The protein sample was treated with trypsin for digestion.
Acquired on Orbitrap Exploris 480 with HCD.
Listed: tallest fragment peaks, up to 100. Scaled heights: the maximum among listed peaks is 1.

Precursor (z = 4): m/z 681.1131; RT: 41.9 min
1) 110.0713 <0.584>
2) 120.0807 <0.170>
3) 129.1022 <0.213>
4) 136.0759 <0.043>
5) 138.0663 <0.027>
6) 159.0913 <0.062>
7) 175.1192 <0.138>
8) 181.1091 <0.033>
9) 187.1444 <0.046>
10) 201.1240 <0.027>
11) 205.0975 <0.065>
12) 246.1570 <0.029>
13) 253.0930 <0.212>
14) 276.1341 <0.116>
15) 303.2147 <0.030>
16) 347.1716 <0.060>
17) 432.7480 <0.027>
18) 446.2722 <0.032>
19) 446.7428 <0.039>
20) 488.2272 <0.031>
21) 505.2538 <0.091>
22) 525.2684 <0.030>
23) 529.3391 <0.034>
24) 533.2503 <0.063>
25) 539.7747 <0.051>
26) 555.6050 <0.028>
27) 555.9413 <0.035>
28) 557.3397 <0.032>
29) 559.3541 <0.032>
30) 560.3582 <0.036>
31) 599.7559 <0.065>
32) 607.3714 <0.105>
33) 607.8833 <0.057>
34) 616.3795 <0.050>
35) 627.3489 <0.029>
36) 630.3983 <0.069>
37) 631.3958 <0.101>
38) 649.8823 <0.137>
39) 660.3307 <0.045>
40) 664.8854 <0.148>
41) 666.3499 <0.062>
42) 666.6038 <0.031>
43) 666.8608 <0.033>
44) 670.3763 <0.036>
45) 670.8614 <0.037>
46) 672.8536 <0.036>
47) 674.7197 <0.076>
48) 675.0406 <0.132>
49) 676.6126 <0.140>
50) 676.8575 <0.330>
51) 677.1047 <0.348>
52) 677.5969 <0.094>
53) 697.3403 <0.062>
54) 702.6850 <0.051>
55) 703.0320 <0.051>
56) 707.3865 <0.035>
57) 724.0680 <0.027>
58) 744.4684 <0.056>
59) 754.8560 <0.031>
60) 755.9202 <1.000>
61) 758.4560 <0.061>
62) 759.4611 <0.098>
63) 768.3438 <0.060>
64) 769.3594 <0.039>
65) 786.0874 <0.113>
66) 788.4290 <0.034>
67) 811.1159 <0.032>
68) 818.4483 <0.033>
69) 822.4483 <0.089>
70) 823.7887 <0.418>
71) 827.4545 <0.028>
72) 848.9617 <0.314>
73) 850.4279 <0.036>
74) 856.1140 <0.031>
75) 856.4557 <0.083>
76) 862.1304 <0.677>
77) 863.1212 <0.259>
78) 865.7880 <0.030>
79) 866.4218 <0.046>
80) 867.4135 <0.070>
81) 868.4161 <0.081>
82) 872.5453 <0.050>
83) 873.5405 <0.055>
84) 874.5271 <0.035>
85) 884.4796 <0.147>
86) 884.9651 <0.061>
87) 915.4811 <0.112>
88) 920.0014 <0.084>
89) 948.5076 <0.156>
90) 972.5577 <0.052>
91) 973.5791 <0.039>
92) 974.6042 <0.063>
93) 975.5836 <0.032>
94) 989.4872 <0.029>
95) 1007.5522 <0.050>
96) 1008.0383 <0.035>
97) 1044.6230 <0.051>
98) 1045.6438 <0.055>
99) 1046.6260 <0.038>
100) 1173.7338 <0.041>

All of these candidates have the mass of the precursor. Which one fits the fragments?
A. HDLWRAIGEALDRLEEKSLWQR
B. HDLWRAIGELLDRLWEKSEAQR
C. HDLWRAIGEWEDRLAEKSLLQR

Answer: C

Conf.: 99%
What each peak is: Imm-H (110.0713) | Imm-W (159.0913) | y1 (175.1192) | b2 (253.0930) | b7(2+) (446.7428) | y4 (529.3391) | b9(2+) (539.7747) | b13(3+) (555.6050) | b13(3+)+i (555.9413) | y10(2+) (607.3714) | y5 (616.3795) | y11(2+) (664.8854) | p-H2O(4+) (676.6126) | p-NH3(4+) (676.8575) | p-NH3(4+)+i (677.1047) | b11(2+) (697.3403) | b17(3+) (702.6850) | y18(3+) (724.0680) | y6 (744.4684) | b12(2+) (754.8560) | y19(3+) (786.0874) | y13(2+) (822.4483) | y20(3+) (823.7887) | y21(3+) (862.1304) | y15(2+) (915.4811) | b16(2+) (989.4872) | y17(2+) (1007.5522)
Apparently also in the isolation window: FGAAWPDAARVLGLTAAEAR [z=3] - b2 (205.0975) | y2 (246.1570) | b3 (276.1341) | b4 (347.1716) | b5 (533.2503) | y8 (788.4290)